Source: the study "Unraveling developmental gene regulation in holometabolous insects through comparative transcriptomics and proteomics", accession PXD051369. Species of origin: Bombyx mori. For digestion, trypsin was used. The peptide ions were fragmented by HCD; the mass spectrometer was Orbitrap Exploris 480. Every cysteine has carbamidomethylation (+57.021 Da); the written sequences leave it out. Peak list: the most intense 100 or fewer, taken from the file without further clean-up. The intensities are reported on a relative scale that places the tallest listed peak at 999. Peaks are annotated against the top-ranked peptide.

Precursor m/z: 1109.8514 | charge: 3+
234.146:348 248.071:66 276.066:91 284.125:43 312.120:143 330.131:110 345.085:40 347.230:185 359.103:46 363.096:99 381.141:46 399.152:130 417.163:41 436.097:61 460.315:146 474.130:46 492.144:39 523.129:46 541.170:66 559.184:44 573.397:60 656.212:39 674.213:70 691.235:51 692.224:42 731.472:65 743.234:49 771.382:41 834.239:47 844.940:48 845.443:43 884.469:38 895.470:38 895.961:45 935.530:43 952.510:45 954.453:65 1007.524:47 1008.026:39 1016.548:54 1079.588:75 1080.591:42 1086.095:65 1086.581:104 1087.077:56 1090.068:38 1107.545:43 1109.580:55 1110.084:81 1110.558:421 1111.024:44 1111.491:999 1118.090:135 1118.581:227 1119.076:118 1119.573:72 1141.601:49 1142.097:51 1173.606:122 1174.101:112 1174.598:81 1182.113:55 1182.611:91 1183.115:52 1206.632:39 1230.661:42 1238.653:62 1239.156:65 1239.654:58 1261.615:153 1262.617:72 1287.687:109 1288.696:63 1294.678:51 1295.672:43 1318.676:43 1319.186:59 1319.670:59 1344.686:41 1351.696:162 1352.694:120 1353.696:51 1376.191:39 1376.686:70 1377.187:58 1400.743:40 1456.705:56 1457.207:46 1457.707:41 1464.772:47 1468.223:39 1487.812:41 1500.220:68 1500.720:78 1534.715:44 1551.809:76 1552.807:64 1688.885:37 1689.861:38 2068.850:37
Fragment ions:
234.15  y2
312.12  b3-H2O
330.13  b3
347.23  y3
399.15  b4-H2O
417.16  b4
436.10  int(CDC)
460.32  y4
492.14  int(ESCD)
523.13  int(SCDC)
559.18  b5-H2O
573.40  y5
674.21  b6-H2O
692.22  b6
731.47  y7
834.24  b7-H2O
844.94  y18++
845.44  y18++ M+1
895.47  y19++
935.53  y9
1007.52  y21-NH3++
1008.03  y21-NH3++ M+1
1079.59  y11
1080.59  y11 M+1
1118.09  y23++
1173.61  y24-NH3++
1174.10  y24-NH3++ M+1
1174.60  y24-NH3++ M+2
1182.11  y24++
1182.61  y24++ M+1
1183.12  y24++ M+2
1238.65  y25++
1239.16  y25++ M+1
1239.65  y25++ M+2
1294.68  y14
1295.67  y14 M+1
1318.68  y26++
1319.19  y26++ M+1
1351.70  y15
1352.69  y15 M+1
1353.70  y15 M+2
1376.19  y27++
1376.69  y27++ M+1
1377.19  y27++ M+2
1464.77  y16
1487.81  y17-CH4SO
1551.81  y17
1552.81  y17 M+1
1688.89  y18
First choice: EAESCDCLQGFQLTHSLGGGTGSGM[+15.9949]GTLLLSK [0.50] or EAESCDCLQGFQLTHSLGGGTGSGM[+15.9949]GTLLISK [0.50]
Leucine and isoleucine cannot be told apart here.